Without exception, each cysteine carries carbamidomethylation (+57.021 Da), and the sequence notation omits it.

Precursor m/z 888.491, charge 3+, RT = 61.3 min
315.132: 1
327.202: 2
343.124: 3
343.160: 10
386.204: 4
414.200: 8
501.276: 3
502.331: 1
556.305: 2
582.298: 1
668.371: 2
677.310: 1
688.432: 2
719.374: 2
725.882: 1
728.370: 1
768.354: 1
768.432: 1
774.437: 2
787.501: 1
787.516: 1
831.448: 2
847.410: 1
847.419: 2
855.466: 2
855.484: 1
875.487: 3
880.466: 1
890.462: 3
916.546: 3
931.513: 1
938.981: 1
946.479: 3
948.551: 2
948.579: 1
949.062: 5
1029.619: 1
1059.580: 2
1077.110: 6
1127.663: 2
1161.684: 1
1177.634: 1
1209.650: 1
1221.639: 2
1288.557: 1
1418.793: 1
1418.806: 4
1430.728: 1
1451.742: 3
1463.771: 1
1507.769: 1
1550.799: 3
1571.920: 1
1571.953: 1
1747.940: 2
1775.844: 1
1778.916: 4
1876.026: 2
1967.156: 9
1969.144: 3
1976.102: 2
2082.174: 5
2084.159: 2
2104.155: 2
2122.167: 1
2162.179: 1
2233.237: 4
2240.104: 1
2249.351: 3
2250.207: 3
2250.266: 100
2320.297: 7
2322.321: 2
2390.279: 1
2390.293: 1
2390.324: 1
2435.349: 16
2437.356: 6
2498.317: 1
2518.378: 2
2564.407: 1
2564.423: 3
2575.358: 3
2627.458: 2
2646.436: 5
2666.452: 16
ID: VENAPADAPNIRCILLEVVSKVQK
Confidence: high
Matched intensity: 57% | Bonds covered: 14 of 23 | Protein match: DUF4377 domain-containing protein (D1632_13640, A0A3M7LC77) | Position in protein: 48-71 | Species: Chryseobacterium nematophagum | Precursor neutral mass: 2662.451 Da
Fragment ions: 502.331 [y4], 688.432 [y6], 787.501 [y7], 916.546 [y8], 1029.619 [y9], 1571.920 [y13], 948.551 [y16++], 1967.156 [y17], 2082.174 [y18], 1077.110 [y19++], 2250.266 [y20], 774.437 [y21+++], 2435.349 [y22], 2564.407 [y23], 855.466 [y23+++], 343.160 [b3], 414.200 [b4], 582.298 [b6], 768.354 [b8], 1747.940 [b16], 938.981 [b17++], 2233.237 [y20-NH3], 1209.650 [y22-NH3++], 847.410 [b9-H2O], 386.204 [a4], 315.132 [internal-ENA]
Another precursor seems to contribute: NLVTGAYLVNITDEAGK [z=2] - 327.202 [b3], 556.305 [b6], 719.374 [b7], 847.419 [y8], 946.479 [y9], 1451.742 [y14], 1550.799 [y15]

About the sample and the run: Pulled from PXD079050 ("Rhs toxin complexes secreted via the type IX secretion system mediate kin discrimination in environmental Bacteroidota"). The biological material was derived from Chryseobacterium nematophagum. The sample: material: culture supernatant (secreted proteins); genotype: wild type; time: overnight culture; extract: TCA precipitation. The peptides come from proteins digested with trypsin. These spectra were measured on timsTOF HT.